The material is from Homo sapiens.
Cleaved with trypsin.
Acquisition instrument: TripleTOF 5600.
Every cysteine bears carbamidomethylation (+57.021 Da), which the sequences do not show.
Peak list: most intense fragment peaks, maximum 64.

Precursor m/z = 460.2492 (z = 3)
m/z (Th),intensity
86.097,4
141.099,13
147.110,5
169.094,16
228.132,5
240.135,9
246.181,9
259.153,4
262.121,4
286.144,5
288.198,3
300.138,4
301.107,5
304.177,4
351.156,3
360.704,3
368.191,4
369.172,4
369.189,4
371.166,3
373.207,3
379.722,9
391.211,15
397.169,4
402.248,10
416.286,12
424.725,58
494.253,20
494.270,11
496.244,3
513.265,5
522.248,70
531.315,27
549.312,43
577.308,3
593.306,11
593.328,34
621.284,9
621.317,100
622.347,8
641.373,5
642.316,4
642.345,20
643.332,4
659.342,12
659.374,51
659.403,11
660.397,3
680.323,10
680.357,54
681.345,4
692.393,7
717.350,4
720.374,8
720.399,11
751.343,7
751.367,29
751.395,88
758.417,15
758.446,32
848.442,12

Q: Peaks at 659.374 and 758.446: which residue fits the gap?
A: A difference of 99.072 is observed; it matches valine (V), residue mass 99.068.

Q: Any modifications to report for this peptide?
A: None to report.

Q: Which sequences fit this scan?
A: RFSMVVQDGIVK
Confidence: 90%

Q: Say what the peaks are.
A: [(86.097, "Imm-L/I"), (147.110, "y1"), (228.132, "internal VQ"), (246.181, "y2"), (304.177, "b2"), (379.722, "y7++"), (391.211, "b3"), (416.286, "y4"), (424.725, "b7++"), (494.253, "a4"), (522.248, "b4"), (531.315, "y5"), (621.317, "b5"), (642.345, "y6-NH3"), (659.374, "y6"), (692.393, "a6"), (720.374, "b6"), (758.446, "y7"), (848.442, "b7")]